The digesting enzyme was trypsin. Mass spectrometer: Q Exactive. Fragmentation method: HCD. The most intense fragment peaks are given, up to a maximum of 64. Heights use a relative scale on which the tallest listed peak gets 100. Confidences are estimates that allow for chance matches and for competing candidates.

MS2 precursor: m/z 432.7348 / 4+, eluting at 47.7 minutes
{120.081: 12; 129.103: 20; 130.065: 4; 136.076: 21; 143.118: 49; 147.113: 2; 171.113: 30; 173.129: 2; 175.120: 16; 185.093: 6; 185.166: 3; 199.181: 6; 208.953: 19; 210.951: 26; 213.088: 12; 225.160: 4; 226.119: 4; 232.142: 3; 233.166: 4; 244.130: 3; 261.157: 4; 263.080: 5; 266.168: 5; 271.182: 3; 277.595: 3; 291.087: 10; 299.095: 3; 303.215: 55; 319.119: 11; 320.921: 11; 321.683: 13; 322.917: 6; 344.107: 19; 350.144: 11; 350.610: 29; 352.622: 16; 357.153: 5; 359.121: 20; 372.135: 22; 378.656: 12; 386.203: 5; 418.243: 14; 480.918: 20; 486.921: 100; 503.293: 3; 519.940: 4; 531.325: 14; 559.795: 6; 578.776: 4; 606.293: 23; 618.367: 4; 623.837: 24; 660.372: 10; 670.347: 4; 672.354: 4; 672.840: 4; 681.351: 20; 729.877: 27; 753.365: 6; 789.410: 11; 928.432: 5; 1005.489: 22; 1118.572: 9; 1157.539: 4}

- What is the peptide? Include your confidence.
  - GLVPDKLSEEELDKR | 99%

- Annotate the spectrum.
  143.118 a2, 171.113 b2, 175.120 y1, 185.093 int(PD-CO), 213.088 int(PD), 244.130 int(DK), 266.168 y4++, 303.215 y2, 321.683 y5-H2O++, 386.203 y6-H2O++, 418.243 y3, 486.921 y12+++, 519.940 y13+++, 531.325 y4, 559.795 y9++, 623.837 y10++, 660.372 y5, 670.347 int(PDKLSE), 672.840 y11-NH3++, 681.351 y11++, 729.877 y12++, 789.410 y6, 1005.489 y8, 1118.572 y9

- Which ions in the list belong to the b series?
  b2.